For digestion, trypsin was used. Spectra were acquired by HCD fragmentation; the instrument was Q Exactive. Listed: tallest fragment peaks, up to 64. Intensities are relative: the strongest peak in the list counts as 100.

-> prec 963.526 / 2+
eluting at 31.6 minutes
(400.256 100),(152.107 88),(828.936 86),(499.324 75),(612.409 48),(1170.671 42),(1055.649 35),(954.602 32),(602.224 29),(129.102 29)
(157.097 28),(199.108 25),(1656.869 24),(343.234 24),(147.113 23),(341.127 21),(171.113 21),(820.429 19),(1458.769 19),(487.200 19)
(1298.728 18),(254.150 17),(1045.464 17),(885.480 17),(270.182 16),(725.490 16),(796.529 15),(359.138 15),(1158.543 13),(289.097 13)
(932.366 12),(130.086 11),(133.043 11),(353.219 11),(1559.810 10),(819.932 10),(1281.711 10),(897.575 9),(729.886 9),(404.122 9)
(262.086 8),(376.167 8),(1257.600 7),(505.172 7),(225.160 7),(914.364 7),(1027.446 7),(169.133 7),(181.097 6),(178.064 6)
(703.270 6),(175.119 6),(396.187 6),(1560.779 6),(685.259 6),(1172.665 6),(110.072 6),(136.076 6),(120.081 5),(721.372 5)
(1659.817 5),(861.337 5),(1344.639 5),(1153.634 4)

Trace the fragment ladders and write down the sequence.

Converting the precursor at m/z 963.526 (2+) to neutral mass gives 1925.037 Da.

With water plus a proton (19.018) as the starting point, the y ladder from the C-terminus reads:
y1 147.113: +128.095 = K
y(n) 343.234: +196.121 = a gap (could be P + V, in either order)
y(n) 400.256: +57.022 = G
y(n) 499.324: +99.068 = V
y(n) 612.409: +113.085 = L/I
y(n) 725.490: +113.081 = L/I
y(n) 796.529: +71.039 = A
y(n) 897.575: +101.046 = T
y(n) 954.602: +57.027 = G
y(n) 1055.649: +101.047 = T
y(n) 1170.671: +115.022 = D
y(n) 1298.728: +128.057 = Q
y(n) 1458.769: +160.041 = C(+57.02)
y(n) 1559.810: +101.041 = T
y(n) 1656.869: +97.059 = P
MH+ minus the last y ion: 269.18 = a gap (could be L/I + R, in either order)

b series (read from the N-terminus; start 1.007, a proton):
b(n) 157.097: +156.090 = a gap (could be R, or G + V, in either order)
b(n) 270.182: +113.085 = L/I

Result: <156.090>LPTC[Carbamidomethyl]QDTGTALLVG<196.121>K, incomplete where a mass is shown. Mass does not tell L from I, so L stands for either.

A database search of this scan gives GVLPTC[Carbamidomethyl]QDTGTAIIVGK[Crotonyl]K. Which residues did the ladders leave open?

156.090: GV, 156.090 by calculation
196.121: K[Crotonyl], 196.121 by calculation
Calculated mass 1925.029 Da; observed 1925.037 Da.

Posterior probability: 0.99
Fragment assignments: a2 = 129.102; y1-NH3 = 130.086; immonium C(cam) = 133.043; y1 = 147.113; b2 = 157.097; internal-PT-CO = 171.113; internal-PT-H2O = 181.097; internal-PT = 199.108; internal-GK[Crotonyl] = 254.150; internal-TC[Carbamidomethyl] = 262.086; b3 = 270.182; internal-C[Carbamidomethyl]Q = 289.097; internal-PTC[Carbamidomethyl]-H2O = 341.127; y2 = 343.234; internal-VGK[Crotonyl] = 353.219; internal-PTC[Carbamidomethyl] = 359.138; y3 = 400.256; internal-C[Carbamidomethyl]QD = 404.122; internal-PTC[Carbamidomethyl]Q = 487.200; y4 = 499.324; internal-TC[Carbamidomethyl]QD = 505.172; internal-PTC[Carbamidomethyl]QD = 602.224; y5 = 612.409; internal-PTC[Carbamidomethyl]QDT = 703.270; y13-NH3++ = 721.372; y6 = 725.490; y13++ = 729.886; y7 = 796.529; y15-H2O++ = 819.932; y15-NH3++ = 820.429; y15++ = 828.936; y16++ = 885.480; y8 = 897.575; y9 = 954.602; y10 = 1055.649; y11 = 1170.671; y12-NH3 = 1281.711; y12 = 1298.728; y13 = 1458.769; y14 = 1559.810; y15 = 1656.869